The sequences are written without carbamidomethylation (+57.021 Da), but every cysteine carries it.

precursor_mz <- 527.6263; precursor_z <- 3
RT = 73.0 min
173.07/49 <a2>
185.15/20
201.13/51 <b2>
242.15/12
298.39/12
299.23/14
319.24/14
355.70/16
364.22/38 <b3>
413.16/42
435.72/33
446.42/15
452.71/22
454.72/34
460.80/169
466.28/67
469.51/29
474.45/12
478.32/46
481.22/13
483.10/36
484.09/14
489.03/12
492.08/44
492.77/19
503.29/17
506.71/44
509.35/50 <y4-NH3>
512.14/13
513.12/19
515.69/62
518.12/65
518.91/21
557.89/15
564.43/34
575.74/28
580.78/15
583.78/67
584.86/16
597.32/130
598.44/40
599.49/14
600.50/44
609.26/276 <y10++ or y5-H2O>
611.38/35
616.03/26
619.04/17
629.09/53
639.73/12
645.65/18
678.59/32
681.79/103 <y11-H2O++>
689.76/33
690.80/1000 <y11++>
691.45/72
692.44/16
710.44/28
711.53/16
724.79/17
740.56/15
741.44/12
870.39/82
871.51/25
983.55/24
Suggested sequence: TVYPLDK(+8)ETIIDR(+10) (almost certain, 98%)
Modifications: a heavy SILAC label on K7 and a heavy SILAC label on R13
Theoretical neutral mass: 1579.8576 Da
Error: -0.4 ppm
Explained intensity: 46%
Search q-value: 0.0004
Source protein: Pyruvate dehydrogenase E1 component subunit beta (NWMN_1422, A0A0H3KGN6)
Residues: 238-250
Measured neutral mass: 1579.857 Da

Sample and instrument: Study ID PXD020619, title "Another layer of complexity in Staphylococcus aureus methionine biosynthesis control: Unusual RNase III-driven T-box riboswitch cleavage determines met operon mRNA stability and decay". The sample under study is from Staphylococcus aureus subsp. aureus str. Newman. Cleavage enzyme: trypsin. The data were collected using CID fragmentation. Fragment tolerance: 0.5 m/z.